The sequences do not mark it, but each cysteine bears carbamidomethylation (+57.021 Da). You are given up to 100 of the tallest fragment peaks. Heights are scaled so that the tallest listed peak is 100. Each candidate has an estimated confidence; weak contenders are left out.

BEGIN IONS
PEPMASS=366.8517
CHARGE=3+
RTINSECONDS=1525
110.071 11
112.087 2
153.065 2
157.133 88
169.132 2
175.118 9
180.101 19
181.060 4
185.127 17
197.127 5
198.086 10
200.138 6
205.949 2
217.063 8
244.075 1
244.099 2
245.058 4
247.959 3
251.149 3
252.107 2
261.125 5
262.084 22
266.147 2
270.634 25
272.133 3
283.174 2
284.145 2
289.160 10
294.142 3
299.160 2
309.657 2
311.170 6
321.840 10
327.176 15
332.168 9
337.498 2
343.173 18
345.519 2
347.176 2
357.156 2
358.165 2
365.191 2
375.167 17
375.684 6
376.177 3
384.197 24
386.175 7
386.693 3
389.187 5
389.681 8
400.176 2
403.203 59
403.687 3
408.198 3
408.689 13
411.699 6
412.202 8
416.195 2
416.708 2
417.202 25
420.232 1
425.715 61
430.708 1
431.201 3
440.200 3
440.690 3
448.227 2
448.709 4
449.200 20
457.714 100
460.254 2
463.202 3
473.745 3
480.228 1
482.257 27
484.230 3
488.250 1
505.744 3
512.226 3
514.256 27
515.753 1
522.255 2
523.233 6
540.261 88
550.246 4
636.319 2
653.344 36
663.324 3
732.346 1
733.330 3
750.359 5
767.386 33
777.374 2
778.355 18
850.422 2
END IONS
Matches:
1. ALM(+15.99)NLHNNR - secure, 99%
Modified residues: oxidation on M3
Formula: C44H75N17O14S
Share of listed intensity explained: 74%
Bonds covered: 8 of 8
Precursor neutral mass: 1097.533 Da
Order not shown by the fragments: none
Ions assigned: 110.071 Imm-H; 112.087 Imm-R-NH3; 157.133 a2+; 175.118 y1+; 185.127 b2+; 251.149 int(LH); 252.107 int(HN); 261.125 int(LM(+15.99)); 262.084 int(M(+15.99)N); 270.634 y4++; 272.133 y2-NH3+; 289.160 y2+; 327.176 y5++; 343.173 y8+++; 345.519 prec-CH4SO+++; 365.191 int(NLH); 375.167 int(LM(+15.99)N); 375.684 y6-NH3++; 384.197 y6++; 386.175 y3-NH3+; 403.203 y3+; 425.715 y7-CH4SO++; 449.200 y7-NH3++; 457.714 y7++; 482.257 y8-CH4SO++; 488.250 int(LM(+15.99)NL); 505.744 y8-NH3++; 512.226 int(M(+15.99)NLH); 514.256 y8++; 523.233 y4-NH3+; 540.261 y4+; 636.319 y5-NH3+; 653.344 y5+; 750.359 y6-NH3+; 767.386 y6+; 850.422 y7-CH4SO+

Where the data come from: Derived from Homo sapiens. The digesting enzyme was trypsin. Fragmentation technique: HCD.